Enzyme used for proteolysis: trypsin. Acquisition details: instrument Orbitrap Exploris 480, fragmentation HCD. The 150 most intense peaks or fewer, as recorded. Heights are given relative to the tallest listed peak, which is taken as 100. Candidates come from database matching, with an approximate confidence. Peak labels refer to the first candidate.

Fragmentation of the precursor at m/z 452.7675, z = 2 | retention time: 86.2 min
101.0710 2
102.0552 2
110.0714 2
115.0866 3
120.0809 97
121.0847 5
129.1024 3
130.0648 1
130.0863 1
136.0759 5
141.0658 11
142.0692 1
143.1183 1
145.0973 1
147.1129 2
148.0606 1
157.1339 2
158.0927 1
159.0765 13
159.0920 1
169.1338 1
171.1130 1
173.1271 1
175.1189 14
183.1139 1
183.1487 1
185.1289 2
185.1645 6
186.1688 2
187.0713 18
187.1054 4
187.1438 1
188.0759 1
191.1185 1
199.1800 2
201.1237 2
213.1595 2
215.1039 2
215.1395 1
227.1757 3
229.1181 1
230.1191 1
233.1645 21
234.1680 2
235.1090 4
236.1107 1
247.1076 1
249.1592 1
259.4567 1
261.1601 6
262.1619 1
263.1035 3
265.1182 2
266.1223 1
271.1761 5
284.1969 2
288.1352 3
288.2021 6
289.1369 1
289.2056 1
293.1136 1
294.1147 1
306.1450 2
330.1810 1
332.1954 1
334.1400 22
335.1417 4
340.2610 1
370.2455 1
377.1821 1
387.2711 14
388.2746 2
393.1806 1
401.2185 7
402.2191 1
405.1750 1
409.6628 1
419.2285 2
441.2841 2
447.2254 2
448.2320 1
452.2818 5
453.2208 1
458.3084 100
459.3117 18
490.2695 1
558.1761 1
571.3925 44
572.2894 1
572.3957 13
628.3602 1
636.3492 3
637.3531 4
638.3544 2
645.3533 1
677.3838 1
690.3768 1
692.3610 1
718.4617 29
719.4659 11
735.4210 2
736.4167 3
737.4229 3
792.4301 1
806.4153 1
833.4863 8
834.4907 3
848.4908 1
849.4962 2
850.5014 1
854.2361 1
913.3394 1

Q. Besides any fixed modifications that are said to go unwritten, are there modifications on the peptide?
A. None.

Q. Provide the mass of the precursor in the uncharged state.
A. 903.520 Da; that is (m/z − 1.00728) times 2.

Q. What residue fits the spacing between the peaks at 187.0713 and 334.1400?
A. The match is phenylalanine (F): gap 147.0687, residue mass 147.0684.

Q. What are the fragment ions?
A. 458.31 y4+ | 120.08 immonium F | 571.39 y5+ | 718.46 y6+ | 334.14 b3+ | 233.16 FI-CO internal | 187.07 b2+ | 459.31 y4+ 13C | 387.27 y3+ | 175.12 y1+ | 159.08 a2+ | 572.40 y5+ 13C | 719.47 y6+ 13C | 833.49 y7+ | 288.20 y2+ | 261.16 FI internal | 185.16 VI-CO internal | 271.18 y2-NH3+ | 121.08 immonium F 13C | 235.11 DF-CO internal | 335.14 b3+ 13C | 834.49 y7+ 13C | 263.10 DF internal | 388.27 y3+ 13C | 447.23 b4+ | 234.17 FI-CO internal 13C | 441.28 y4-NH3+ | 157.13 IA-CO internal | 419.23 a4+ | 284.20 IAV internal | 185.13 IA internal | 306.15 a3+ | 213.16 VI internal | 186.17 VI-CO internal 13C | 171.11 AV internal | 143.12 AV-CO internal | 332.20 FIA internal | 448.23 b4+ 13C | 188.08 b2+ 13C | 236.11 DF-CO internal 13C | 158.09 y1-NH3+ | 370.25 y3-NH3+ | 262.16 FI internal 13C | 289.21 y2+ 13C

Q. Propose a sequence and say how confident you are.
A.
1) ADFIAVIR (secure)

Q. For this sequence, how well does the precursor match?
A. Theory gives m/z 452.7662; the error is then +2.9 ppm.